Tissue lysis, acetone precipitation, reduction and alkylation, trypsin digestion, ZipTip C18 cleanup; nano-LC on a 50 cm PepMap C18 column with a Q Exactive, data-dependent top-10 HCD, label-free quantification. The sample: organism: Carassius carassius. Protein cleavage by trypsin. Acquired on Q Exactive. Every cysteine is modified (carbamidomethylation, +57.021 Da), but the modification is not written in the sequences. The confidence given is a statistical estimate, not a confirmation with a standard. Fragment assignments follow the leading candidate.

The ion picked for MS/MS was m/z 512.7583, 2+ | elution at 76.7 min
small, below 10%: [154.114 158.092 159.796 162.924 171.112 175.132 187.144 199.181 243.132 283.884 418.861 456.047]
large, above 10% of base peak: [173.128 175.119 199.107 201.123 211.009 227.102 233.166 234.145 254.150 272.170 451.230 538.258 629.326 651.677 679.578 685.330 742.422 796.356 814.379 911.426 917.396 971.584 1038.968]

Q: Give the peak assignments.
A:
158.092: y1-NH3
175.119: y1
199.107: int. PE-CO
227.102: int. PE
451.230: y3
538.258: y4
685.330: y5
796.356: y6-H2O
814.379: y6
911.426: y7

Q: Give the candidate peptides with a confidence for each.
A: LPEFSFER
ID confidence: 99%
Alternative assignments: -

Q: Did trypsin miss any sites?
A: No missed sites.

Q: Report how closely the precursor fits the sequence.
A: Calculated m/z: 512.7585; error: -0.5 ppm.

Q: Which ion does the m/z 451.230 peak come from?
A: m/z 451.230 is identified as y3, representing the last 3 residues (FER), charge 1+.

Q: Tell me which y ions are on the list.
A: y1, y3, y4, y5, y6 and y7.